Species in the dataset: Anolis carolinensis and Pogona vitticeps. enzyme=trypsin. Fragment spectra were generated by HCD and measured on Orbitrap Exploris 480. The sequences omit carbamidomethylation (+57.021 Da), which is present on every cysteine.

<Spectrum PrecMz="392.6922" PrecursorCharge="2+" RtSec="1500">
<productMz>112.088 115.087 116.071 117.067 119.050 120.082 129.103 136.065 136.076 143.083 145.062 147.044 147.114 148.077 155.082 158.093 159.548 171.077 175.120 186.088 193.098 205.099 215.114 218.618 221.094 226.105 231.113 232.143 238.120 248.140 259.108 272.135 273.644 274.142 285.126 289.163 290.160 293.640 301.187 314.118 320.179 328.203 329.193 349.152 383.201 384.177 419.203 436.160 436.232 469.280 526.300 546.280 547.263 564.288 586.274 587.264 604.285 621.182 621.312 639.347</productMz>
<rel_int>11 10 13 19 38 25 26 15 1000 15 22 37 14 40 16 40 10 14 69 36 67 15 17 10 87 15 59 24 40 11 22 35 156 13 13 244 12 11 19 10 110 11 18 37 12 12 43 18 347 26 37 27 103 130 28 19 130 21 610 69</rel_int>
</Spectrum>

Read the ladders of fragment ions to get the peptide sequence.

Charge 2+ and m/z 392.6922 put the neutral mass of the precursor at 783.370 Da.

y series (read from the C-terminus; start 19.018, water plus a proton):
y1 175.120: +156.102 = R
y2 232.143: +57.023 = G
y3 289.163: +57.020 = G
y4 436.232: +147.069 = F
y5 564.288: +128.056 = Q
y6 621.312: +57.024 = G
Beyond the last y ion, up to the whole peptide (MH+): 163.07 = Y

Reading from the N-terminal end, the b series starts at a proton (1.007):
b2 221.094: +220.087 = possibly G + Y
b3 349.152: +128.058 = Q

The matched peptide reads YGQFGGR and has a calculated mass of 783.366 Da.

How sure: confident
Annotation:
112.088	R-NH3 immonium
120.082	F immonium
136.076	Y immonium
158.093	y(1)-NH3
175.120	y(1)
186.088	int(GQ)
193.098	a(2)
205.099	int(FG)
215.114	y(2)-NH3
218.618	y(4) 2+
221.094	b(2)
232.143	y(2)
272.135	y(3)-NH3
289.163	y(3)
349.152	b(3)
384.177	prec-NH3 2+
419.203	y(4)-NH3
436.232	y(4)
547.263	y(5)-NH3
564.288	y(5)
604.285	y(6)-NH3
621.312	y(6)